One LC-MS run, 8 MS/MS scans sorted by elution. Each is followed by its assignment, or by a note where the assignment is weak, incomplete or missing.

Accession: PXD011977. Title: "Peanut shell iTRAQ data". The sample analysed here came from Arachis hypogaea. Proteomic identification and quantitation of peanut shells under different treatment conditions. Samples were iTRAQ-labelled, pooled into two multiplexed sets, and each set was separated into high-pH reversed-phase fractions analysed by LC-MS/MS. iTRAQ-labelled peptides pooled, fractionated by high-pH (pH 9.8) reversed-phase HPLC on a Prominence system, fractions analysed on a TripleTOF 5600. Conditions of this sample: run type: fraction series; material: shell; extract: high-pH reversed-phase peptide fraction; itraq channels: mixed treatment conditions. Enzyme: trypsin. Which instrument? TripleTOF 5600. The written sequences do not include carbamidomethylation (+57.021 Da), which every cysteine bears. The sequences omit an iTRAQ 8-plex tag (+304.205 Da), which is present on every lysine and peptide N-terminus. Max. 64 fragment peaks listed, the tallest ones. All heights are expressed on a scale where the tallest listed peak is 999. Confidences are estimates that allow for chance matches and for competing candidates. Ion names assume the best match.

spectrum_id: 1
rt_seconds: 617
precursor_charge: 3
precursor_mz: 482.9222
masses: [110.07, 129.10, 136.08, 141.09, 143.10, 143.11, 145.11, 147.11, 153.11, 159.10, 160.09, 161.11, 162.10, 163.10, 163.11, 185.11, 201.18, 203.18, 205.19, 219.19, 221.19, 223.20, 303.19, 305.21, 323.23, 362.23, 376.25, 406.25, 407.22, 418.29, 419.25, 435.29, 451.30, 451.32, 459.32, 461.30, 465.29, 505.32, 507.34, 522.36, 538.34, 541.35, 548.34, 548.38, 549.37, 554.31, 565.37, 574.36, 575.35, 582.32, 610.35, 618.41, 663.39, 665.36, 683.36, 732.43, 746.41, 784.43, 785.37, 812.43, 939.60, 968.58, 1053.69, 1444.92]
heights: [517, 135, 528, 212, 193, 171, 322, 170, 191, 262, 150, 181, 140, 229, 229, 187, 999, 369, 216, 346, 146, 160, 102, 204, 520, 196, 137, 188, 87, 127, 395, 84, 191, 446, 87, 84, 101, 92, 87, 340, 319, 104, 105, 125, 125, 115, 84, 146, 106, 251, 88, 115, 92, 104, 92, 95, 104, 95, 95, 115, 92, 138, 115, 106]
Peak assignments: none
Leading candidate: unassigned

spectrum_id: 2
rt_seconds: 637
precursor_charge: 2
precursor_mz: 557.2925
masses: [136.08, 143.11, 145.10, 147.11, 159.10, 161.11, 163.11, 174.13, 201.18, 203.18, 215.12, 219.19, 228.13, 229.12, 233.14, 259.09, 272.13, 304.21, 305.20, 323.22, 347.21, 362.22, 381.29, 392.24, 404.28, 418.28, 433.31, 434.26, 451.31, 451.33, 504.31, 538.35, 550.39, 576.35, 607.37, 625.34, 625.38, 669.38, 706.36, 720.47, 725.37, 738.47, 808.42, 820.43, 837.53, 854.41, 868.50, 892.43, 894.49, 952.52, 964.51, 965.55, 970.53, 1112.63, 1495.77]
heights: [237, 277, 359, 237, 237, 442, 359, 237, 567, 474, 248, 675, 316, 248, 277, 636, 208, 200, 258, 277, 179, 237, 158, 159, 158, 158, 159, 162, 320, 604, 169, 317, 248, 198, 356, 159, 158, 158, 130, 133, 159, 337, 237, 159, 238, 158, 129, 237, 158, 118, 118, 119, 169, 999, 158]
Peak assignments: none
Leading candidate: unidentified

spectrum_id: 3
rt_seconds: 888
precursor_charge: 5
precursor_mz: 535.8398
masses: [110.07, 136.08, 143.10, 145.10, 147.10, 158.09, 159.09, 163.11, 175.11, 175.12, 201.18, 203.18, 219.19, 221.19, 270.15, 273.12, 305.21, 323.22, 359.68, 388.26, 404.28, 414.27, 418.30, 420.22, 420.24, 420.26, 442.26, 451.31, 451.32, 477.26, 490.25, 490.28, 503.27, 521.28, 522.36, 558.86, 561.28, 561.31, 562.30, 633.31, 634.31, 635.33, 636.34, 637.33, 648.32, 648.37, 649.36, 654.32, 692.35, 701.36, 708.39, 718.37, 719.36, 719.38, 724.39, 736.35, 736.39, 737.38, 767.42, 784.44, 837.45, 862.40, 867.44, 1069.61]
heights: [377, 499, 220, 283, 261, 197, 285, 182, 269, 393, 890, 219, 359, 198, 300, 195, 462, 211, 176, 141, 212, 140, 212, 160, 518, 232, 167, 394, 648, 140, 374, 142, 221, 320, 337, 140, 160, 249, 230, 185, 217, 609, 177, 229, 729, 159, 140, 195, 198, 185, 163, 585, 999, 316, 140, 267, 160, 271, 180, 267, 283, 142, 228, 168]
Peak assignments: none
Leading candidate: not identified

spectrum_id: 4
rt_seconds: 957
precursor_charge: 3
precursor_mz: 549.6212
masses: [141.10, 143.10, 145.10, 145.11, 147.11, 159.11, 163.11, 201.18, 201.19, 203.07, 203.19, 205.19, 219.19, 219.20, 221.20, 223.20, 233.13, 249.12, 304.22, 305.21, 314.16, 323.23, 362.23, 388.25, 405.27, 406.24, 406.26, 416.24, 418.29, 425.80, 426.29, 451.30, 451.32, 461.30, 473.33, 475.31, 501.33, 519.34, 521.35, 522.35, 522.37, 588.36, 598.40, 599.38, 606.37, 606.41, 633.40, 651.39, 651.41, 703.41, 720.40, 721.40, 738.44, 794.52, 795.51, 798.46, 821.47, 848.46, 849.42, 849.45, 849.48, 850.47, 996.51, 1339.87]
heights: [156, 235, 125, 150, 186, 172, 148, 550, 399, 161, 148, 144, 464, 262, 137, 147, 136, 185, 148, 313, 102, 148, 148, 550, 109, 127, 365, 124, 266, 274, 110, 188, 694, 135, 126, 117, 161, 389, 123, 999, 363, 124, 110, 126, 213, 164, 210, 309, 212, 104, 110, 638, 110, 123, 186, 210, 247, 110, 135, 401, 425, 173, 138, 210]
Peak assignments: 305.21 tag ion | 418.29 b1 | 451.32 y1 | 522.35 y2 | 651.39 y3 | 849.45 b4 | 996.51 b5
Leading candidate: LCDRM[Oxidation]EAK
Match probability: 0.60

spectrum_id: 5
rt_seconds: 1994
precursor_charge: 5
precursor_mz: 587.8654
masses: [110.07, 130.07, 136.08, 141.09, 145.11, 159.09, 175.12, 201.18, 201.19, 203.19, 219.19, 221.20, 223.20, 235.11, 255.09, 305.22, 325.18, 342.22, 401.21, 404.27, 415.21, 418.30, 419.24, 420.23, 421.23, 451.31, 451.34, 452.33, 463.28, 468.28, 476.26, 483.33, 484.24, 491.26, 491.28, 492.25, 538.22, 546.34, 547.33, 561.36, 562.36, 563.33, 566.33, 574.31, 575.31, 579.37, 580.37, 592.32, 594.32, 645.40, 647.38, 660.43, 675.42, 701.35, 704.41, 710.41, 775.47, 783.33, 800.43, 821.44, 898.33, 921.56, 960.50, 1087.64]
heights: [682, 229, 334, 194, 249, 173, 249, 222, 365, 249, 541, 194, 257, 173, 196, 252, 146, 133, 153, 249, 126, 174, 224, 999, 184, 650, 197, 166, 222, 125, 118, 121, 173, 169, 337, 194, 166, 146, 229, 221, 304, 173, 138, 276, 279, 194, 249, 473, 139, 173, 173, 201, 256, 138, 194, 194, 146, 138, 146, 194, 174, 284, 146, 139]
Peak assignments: none
Leading candidate: unknown

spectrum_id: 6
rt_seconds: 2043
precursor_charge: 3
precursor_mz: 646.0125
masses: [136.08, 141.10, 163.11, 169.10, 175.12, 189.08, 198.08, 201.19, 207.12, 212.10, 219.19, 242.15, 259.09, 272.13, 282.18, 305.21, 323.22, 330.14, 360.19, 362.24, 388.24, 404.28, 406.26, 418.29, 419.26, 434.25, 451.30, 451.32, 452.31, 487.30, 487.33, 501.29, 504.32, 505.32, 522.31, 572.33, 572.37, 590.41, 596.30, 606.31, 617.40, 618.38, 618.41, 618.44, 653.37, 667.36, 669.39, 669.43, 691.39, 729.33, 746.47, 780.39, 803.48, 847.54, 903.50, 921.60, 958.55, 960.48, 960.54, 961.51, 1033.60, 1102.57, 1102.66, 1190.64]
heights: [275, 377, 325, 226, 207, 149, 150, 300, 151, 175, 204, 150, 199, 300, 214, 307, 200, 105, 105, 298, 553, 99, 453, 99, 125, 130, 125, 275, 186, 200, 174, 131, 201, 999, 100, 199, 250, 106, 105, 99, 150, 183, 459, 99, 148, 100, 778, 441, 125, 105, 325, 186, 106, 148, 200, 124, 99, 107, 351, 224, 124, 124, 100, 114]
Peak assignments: 175.12 y1 | 272.13 y2-NH3 | 282.18 internal PAL | 305.21 tag ion | 406.26 b1 | 505.32 b2 | 590.41 a3 | 618.41 b3 | 746.47 b4 | 903.50 y8 | 958.55 b6-H2O | 960.54 y9 | 1033.60 b7 | 1190.64 y11
Leading candidate: TVLQTEGSFPALVNR
Match probability: 0.75

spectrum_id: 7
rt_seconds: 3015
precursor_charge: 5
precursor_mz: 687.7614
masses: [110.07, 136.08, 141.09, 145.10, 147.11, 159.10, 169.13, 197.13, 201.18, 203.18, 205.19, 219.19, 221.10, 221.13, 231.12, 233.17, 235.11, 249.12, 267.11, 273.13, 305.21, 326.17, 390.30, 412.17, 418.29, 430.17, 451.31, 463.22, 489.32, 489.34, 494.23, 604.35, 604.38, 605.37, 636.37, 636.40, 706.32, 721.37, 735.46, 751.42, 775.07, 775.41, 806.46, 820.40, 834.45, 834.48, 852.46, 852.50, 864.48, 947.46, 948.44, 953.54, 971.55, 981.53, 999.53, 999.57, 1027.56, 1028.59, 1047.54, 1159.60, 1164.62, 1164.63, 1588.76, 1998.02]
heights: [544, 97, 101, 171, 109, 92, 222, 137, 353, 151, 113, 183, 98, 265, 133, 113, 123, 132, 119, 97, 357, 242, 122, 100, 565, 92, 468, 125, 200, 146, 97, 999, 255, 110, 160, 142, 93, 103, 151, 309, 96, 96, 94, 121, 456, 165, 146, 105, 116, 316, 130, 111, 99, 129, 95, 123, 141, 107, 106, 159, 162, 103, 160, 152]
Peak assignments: 110.07 imm(H) | 136.08 imm(Y) | 305.21 tag ion | 390.30 a1 | 418.29 b1 | 430.17 internal HYE | 451.31 y1 | 463.22 internal PVEH | 489.34 b2 | 604.35 b3 | 636.40 y3 | 735.46 y4 | 751.42 b4 | 775.07 y18^3+ | 834.45 b5-H2O | 852.46 b5 | 981.53 b6-H2O | 999.53 b6 | 1027.56 y6 | 1164.63 y7 | 1998.02 y15
Leading candidate: IADFTFIPVEHGEGLQVLHYEVGQK
Match probability: 0.90
Modified residues: only the fixed ones; Theoretical neutral mass: 3433.8495 Da; Precursor mass error: -23.0 ppm; Source protein: procollagen-proline 4-dioxygenase (Ahy_Scaffold1g107160, A0A444WUM2); Location: 152-176

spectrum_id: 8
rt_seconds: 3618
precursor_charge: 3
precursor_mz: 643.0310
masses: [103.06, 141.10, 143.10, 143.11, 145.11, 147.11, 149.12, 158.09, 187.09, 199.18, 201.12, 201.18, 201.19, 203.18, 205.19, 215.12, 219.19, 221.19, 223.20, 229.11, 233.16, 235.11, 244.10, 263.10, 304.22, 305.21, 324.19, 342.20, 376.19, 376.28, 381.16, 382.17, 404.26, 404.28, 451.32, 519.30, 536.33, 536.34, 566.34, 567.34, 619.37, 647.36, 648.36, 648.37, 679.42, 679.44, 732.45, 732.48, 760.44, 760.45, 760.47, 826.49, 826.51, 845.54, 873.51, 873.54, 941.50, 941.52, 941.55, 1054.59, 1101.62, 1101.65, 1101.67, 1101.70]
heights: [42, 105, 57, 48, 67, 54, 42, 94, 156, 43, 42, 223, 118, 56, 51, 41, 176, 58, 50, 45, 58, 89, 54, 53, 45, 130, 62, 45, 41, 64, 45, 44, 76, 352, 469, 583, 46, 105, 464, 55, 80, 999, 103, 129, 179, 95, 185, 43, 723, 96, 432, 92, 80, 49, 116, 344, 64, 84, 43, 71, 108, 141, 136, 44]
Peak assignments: 305.21 tag ion | 342.20 internal LLD | 376.28 a1 | 404.28 b1 | 451.32 y1 | 566.34 y2 | 619.37 a3 | 647.36 b3
Leading candidate: VENAFNRLLDK
Match probability: 0.35
Close rivals: DVGLALLLVPGNQASR (0.20)